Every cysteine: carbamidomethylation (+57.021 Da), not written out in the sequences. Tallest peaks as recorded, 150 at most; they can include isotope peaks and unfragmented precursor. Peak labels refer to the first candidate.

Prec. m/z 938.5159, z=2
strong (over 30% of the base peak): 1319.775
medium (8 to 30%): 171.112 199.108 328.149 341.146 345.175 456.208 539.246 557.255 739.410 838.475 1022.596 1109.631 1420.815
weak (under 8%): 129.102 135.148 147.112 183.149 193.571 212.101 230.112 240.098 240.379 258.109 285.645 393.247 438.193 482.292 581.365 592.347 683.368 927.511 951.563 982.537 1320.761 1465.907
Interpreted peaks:
147.11: y1
393.25: y3
592.35: y5
739.41: y6
838.48: y7
951.56: y8
1022.60: y9
1109.63: y10
1319.78: y12
1420.82: y13
199.11: b2
328.15: b3
456.21: b4
557.26: b5
129.10: y1-H2O
438.19: b4-H2O
539.25: b5-H2O
171.11: a2
212.10: internal QT-H2O
230.11: internal QT
240.10: internal EQ-H2O
258.11: internal EQ
482.29: internal PLSAL
581.37: internal PLSALV
Proposed peptide: (+26)-TAEQTPLSALVFAQFVK
Confidence: 80%
Observed mass: 1875.017 Da

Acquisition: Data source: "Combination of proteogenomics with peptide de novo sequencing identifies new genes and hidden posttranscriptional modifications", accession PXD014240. The sample under study is from Sordaria macrospora. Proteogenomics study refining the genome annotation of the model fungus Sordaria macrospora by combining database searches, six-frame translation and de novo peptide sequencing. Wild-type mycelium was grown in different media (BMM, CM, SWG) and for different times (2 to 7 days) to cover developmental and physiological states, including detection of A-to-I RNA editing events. Sample conditions: strain: R19027 (wild type); genotype: wild type; genome: PRJNA391581; material: mycelium; time: 7 days; medium: BMM liquid medium; method: trypsin digestion, pH 8. The sample was digested using trypsin.